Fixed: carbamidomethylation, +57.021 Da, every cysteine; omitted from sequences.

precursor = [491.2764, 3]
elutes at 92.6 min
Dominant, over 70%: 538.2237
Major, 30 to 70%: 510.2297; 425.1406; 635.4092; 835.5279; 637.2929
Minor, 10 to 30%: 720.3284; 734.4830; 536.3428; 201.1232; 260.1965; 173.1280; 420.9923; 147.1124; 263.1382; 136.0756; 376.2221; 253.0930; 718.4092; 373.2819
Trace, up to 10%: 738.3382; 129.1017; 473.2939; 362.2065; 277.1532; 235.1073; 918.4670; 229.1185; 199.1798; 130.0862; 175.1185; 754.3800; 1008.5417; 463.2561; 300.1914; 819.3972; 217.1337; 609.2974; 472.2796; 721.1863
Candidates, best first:
#1 HDDGIVTVVYLIK | 0.99
Mods: none
Elemental formula: C68H110N16O20
Matched intensity: 86%
Precursor neutral mass: 1470.807 Da
Stretches of unproven order: H1-D2, D3-G4
Interpreted peaks:
129.1017,y1-H2O
130.0862,y1-NH3
136.0756,imm Y
147.1124,y1
173.1280,int VT-CO
201.1232,int VT
253.0930,b2
260.1965,y2
263.1382,int VY
277.1532,int YL
300.1914,int VTV
362.2065,int VVY
373.2819,y3
376.2221,int VYL
425.1406,b4
463.2561,int TVVY
510.2297,a5
536.3428,y4
538.2237,b5
609.2974,a6
635.4092,y5
637.2929,b6
720.3284,b7-H2O
734.4830,y6
738.3382,b7
819.3972,b8-H2O
835.5279,y7
918.4670,b9-H2O

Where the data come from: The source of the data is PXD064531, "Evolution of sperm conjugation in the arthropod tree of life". Sample details: organism: Cuerna striata; material: spermatostyles (pooled from several males); extract: SDS-PAGE gel slice, in-gel tryptic digest; fraction: gel slice 3. Cleaved with trypsin. Which instrument? Orbitrap Fusion Lumos.